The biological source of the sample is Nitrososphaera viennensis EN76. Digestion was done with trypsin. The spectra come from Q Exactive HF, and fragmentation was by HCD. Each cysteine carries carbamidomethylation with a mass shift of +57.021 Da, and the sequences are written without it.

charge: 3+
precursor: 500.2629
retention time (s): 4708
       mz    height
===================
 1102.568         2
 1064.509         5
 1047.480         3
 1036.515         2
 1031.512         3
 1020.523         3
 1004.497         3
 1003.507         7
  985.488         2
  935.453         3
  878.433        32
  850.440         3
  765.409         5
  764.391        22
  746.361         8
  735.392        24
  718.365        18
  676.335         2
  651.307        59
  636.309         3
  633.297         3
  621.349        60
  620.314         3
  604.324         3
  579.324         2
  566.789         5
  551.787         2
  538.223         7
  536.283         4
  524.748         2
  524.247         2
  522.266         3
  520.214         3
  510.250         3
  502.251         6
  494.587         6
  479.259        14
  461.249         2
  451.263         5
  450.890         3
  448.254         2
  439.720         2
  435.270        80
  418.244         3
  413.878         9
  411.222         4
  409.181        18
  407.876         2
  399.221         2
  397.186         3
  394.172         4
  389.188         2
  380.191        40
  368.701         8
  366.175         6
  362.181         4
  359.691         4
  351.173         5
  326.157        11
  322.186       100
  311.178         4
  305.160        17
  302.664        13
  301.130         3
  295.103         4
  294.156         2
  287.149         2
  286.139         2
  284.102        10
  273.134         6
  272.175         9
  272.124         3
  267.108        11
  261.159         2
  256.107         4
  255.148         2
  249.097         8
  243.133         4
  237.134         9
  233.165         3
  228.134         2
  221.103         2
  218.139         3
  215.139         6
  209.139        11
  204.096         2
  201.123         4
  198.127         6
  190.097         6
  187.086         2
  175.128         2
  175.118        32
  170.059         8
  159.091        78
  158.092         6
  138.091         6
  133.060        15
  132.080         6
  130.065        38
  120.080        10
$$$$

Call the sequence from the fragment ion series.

For precursor m/z 500.2629 and charge 3+: neutral mass 1497.767 Da.

For the y series, read from the C-terminus and start from water plus a proton (19.018):
y1 175.118: +156.100 = R
y2 322.186: +147.068 = F
y3 435.270: +113.084 = L/I
y4 621.349: +186.079 = W
y5 735.392: +114.043 = N
y ion 1020.523: +285.131 = a mass that would fit E + R, or V + W
End of the y ladder to MH+: 478.25 = an open gap

b series, N-terminal end first, starting from the mass of a proton (1.007):
b2 243.133: +242.126 = a mass that would fit E + L/I, or K + N
b3 380.191: +137.058 = H
b4 479.259: +99.068 = V
b5 536.283: +57.024 = G
b6 651.307: +115.024 = D
b7 764.391: +113.084 = L/I
b8 878.433: +114.042 = N
b9 1064.509: +186.076 = W
From: last b ion; to: whole peptide (MH+ - H2O); difference: 416.25 = an open gap

What the steps support is [242.126]HVGDLNWLFR; they leave the rest open. L = Leu or Ile.

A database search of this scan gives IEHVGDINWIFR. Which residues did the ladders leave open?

242.126: IE, 242.127 by calculation
The peptide's calculated mass is 1497.773 Da.

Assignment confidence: confident
Identified fragments: 175.118 is y1, 322.186 is y2, 435.270 is y3, 218.139 is y3++, 621.349 is y4, 311.178 is y4++, 735.392 is y5, 1020.523 is y8, 243.133 is b2, 380.191 is b3, 479.259 is b4, 536.283 is b5, 651.307 is b6, 326.157 is b6++, 764.391 is b7, 878.433 is b8, 439.720 is b8++, 1064.509 is b9, 158.092 is y1-NH3, 305.160 is y2-NH3, 418.244 is y3-NH3, 604.324 is y4-NH3, 302.664 is y4-NH3++, 718.365 is y5-NH3, 502.251 is y8-NH3++, 1102.568 is y9-NH3, 551.787 is y9-NH3++, 620.314 is y10-NH3++, 362.181 is b3-H2O, 461.249 is b4-H2O, 633.297 is b6-H2O, 1047.480 is b9-NH3, 524.247 is b9-NH3++, 215.139 is a2, 451.263 is a4, 850.440 is a8, 1036.515 is a9, 494.587 is precursor-NH3+++, 209.139 is internal-HV-CO, 228.134 is internal-IN, 233.165 is internal-IF-CO, 237.134 is internal-HV, 249.097 is internal-EH-H2O, 261.159 is internal-IF, 267.108 is internal-EH, 272.124 is internal-VGD, 273.134 is internal-NW-CO, 286.139 is internal-GDI, 294.156 is internal-HVG, 301.130 is internal-NW, 366.175 is internal-EHV, 409.181 is internal-HVGD, 120.080 is imm(F), 159.091 is imm(W), 524.748 is b9-NH3++ isotope